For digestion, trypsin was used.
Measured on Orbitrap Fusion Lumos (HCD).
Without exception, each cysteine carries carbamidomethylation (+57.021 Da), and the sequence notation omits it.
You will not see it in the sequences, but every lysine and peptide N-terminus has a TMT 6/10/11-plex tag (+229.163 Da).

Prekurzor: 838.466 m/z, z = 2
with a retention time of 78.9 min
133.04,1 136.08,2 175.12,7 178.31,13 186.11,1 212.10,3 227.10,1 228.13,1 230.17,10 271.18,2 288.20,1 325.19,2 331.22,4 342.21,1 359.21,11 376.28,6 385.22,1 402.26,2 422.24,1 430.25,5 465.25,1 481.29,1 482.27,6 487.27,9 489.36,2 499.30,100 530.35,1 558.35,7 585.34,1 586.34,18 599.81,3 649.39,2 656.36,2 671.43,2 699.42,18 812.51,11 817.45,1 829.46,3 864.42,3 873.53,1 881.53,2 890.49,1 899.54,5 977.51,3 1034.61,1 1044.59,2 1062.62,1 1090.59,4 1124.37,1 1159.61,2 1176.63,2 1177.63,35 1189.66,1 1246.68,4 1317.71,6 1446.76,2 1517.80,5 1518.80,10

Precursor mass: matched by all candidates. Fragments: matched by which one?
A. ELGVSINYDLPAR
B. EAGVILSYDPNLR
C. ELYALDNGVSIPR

Answer: B

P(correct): 0.99
Peaks accounted for:
ion	m/z
y1 +R	175.12
y2 +L	288.20
y4 +PN	499.30
y7 +SYD	864.42
y8 +L	977.51
y9 +I	1090.59
y10 +V	1189.66
y11 +G	1246.68
y12 +A	1317.71
b1 +E	359.21
b2 +A	430.25
b3 +G	487.27
b4 +V	586.34
b5 +I	699.42
b6 +L	812.51
b7 +S	899.54
b9 +YD	1177.63
y2-NH3	271.18
y3-NH3	385.22
y4-H2O	481.29
y4-NH3	482.27
b7-H2O	881.53
b8-H2O	1044.59
b9-H2O	1159.61
a1	331.22
a2	402.26
a4	558.35
a5	671.43
p-H2O++	829.46
int. PN	212.10
int. NL	228.13
int. PNL	325.19
immonium Y	136.08
intact tag	230.17